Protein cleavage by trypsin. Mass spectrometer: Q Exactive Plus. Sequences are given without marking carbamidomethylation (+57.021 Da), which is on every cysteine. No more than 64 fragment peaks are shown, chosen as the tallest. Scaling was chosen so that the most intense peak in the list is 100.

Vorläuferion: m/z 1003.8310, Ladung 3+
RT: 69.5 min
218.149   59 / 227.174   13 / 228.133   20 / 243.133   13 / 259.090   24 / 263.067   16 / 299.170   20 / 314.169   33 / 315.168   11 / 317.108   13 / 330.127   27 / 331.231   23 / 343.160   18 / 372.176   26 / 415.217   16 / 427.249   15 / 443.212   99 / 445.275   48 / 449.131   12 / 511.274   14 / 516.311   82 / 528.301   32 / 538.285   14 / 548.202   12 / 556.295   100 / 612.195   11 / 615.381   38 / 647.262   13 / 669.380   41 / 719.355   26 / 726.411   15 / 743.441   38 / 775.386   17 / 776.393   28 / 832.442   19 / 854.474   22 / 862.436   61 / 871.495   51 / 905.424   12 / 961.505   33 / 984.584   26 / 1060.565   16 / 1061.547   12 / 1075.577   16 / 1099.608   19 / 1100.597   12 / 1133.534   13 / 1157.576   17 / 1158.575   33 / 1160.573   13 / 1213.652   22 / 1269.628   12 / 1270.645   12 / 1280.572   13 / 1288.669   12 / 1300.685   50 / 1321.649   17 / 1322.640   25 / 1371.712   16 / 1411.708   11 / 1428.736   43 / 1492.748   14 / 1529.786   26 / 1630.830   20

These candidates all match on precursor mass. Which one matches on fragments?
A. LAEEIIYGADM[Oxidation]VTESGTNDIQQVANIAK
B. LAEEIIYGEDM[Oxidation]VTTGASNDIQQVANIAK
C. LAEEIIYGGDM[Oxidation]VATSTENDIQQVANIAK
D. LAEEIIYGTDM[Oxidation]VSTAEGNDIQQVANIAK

B, i.e. LAEEIIYGEDM[Oxidation]VTTGASNDIQQVANIAK. Matching b and y ions: 17 for A, 22 for B, 15 for C and 15 for D.

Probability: 99%
Peak assignments: 218.149 [y2], 227.174 [II internal], 228.133 [QV internal], 243.133 [EI internal], 259.090 [EE internal], 263.067 [DM[Oxidation] internal], 299.170 [QVA internal], 314.169 [b3], 317.108 [SND internal], 330.127 [AEE internal], 331.231 [y3], 343.160 [NDI internal], 372.176 [EEI internal], 415.217 [a4], 443.212 [b4], 445.275 [y4], 449.131 [GEDM[Oxidation] internal], 516.311 [y5], 528.301 [a5], 538.285 [b5-H2O], 556.295 [b5], 615.381 [y6], 669.380 [b6], 726.411 [y7-NH3], 743.441 [y7], 832.442 [b7], 854.474 [y8-NH3], 871.495 [y8], 984.584 [y9], 1099.608 [y10], 1133.534 [b10], 1213.652 [y11], 1280.572 [b11], 1300.685 [y12], 1371.712 [y13], 1411.708 [y14-NH3], 1428.736 [y14], 1529.786 [y15], 1630.830 [y16]